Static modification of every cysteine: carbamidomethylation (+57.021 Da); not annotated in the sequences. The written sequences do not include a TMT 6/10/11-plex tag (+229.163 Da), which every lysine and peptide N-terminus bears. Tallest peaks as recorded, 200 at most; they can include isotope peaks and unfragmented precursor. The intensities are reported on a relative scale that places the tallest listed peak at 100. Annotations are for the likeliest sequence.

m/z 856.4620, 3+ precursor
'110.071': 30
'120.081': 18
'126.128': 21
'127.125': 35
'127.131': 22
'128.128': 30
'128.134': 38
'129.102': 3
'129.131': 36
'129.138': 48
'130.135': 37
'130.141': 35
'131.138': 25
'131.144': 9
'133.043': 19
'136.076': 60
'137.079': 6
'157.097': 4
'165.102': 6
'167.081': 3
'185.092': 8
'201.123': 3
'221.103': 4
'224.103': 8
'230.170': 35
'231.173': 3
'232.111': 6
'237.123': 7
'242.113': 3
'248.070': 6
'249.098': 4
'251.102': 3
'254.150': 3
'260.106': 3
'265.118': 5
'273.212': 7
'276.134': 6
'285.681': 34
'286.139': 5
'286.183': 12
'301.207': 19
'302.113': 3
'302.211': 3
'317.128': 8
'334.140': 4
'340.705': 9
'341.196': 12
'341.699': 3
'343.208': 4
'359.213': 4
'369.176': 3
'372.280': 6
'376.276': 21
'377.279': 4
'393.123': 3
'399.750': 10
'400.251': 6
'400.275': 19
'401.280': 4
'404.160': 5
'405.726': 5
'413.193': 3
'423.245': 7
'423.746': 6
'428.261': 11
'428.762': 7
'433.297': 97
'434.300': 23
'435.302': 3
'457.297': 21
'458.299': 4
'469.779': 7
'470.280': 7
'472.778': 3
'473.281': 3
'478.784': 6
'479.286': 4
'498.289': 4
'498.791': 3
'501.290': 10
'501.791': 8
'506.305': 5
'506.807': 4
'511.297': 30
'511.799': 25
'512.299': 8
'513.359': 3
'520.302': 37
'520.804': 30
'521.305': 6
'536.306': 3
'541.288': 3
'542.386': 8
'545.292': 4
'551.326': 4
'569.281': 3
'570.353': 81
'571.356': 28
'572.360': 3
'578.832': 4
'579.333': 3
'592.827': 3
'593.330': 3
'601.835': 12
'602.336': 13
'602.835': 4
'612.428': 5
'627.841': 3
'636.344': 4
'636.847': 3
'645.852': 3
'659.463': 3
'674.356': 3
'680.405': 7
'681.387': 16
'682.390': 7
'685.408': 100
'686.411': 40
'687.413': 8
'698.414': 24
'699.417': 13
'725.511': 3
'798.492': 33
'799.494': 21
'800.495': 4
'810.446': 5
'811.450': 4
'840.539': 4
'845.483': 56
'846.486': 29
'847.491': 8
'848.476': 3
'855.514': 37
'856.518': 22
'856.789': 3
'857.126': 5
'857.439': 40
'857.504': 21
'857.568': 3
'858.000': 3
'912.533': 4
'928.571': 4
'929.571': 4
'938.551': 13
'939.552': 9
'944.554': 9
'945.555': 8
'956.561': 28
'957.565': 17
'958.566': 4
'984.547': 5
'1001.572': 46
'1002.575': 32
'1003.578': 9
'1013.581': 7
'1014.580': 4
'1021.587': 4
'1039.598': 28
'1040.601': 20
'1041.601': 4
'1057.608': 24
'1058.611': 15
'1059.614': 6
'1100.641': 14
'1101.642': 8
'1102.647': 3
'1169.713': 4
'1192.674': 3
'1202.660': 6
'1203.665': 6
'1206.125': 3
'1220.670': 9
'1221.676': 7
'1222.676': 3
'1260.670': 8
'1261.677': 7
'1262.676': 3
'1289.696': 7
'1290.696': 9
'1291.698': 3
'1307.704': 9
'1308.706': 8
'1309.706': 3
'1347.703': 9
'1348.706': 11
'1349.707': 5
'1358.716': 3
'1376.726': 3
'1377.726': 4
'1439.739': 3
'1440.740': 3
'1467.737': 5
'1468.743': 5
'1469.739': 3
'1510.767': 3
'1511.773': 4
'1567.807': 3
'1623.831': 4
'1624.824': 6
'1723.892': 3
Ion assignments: 376.276: y1; 433.297: y2; 570.353: y3; 285.681: y3^2; 698.414: y4; 845.483: y5; 423.245: y5^2; 944.554: y6; 472.778: y6^2; 1001.572: y7; 501.290: y7^2; 1100.641: y8; 1260.670: y9; 1347.703: y10; 674.356: y10^2; 1510.767: y11; 301.207: b1; 400.275: b2; 457.297: b3; 685.408: b5; 798.492: b6; 956.561: b8; 1057.608: b9; 1220.670: b10; 1307.704: b11; 1467.737: b12; 1623.831: b14; 680.405: y4-H2O; 681.387: y4-NH3; 341.196: y4-NH3^2; 984.547: y7-NH3; 938.551: b8-H2O; 1039.598: b9-H2O; 1202.660: b10-H2O; 1289.696: b11-H2O; 273.212: a1; 372.280: a2; 928.571: a8; 1192.674: a10; 1439.739: a12; 129.102: VG-CO internal; 157.097: VG internal; 232.111: CV-CO internal; 237.123: TY-CO internal; 248.070: SC internal; 251.102: YS internal; 260.106: CV internal; 265.118: TY internal; 276.134: FQ internal; 286.139: GID internal; 317.128: CVG internal; 404.160: SCVG internal; 413.193: FQH internal; 110.071: H immonium; 120.081: F immonium; 133.043: C(cam) immonium; 136.076: Y immonium; 230.170: tag ion; 126.128: reporter ion; 127.125: reporter ion; 127.131: reporter ion; 128.128: reporter ion; 128.134: reporter ion; 129.131: reporter ion; 129.138: reporter ion; 130.135: reporter ion; 130.141: reporter ion; 131.138: reporter ion; 131.144: reporter ion; 137.079: Y immonium iso1; 231.173: tag ion iso1; 286.183: y3^2 iso1; 302.211: b1 iso1; 341.699: y4-NH3^2 iso1; 377.279: y1 iso1; 401.280: b2 iso1; 423.746: y5^2 iso1; 434.300: y2 iso1; 435.302: y2 iso2; 458.299: b3 iso1; 473.281: y6^2 iso1; 501.791: y7^2 iso1; 571.356: y3 iso1; 572.360: y3 iso2; 682.390: y4-NH3 iso1; 686.411: b5 iso1; 687.413: b5 iso2; 699.417: y4 iso1; 799.494: b6 iso1; 800.495: b6 iso2; 846.486: y5 iso1; 847.491: y5 iso2; 929.571: a8 iso1; 939.552: b8-H2O iso1; 945.555: y6 iso1; 957.565: b8 iso1; 958.566: b8 iso2; 1002.575: y7 iso1; 1003.578: y7 iso2; 1040.601: b9-H2O iso1; 1041.601: b9-H2O iso2; 1058.611: b9 iso1; 1059.614: b9 iso2; 1101.642: y8 iso1; 1102.647: y8 iso2; 1203.665: b10-H2O iso1; 1221.676: b10 iso1; 1222.676: b10 iso2; 1261.677: y9 iso1; 1262.676: y9 iso2; 1290.696: b11-H2O iso1; 1291.698: b11-H2O iso2; 1308.706: b11 iso1; 1309.706: b11 iso2; 1348.706: y10 iso1; 1349.707: y10 iso2; 1440.740: a12 iso1; 1468.743: b12 iso1; 1469.739: b12 iso2; 1511.773: y11 iso1; 1624.824: b14 iso1
Candidate: AVGIDLGTTYSCVGVFQHGK [99%]
Modified residues: only the fixed ones | Calculated monoisotopic mass: 2566.3619 Da | Bond coverage: 17 of 19 | Source protein: Heat shock cognate 71 kDa protein (Hspa8, P63017) | Position in protein: 6-25 | Organism: Mus musculus

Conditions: The sample was obtained from Mus musculus. Recorded for this sample: strain: C57BL/6N; sex: male and female mixed in TMT set. Cleaved with trypsin. How were the spectra acquired? On Orbitrap Exploris 240, using HCD.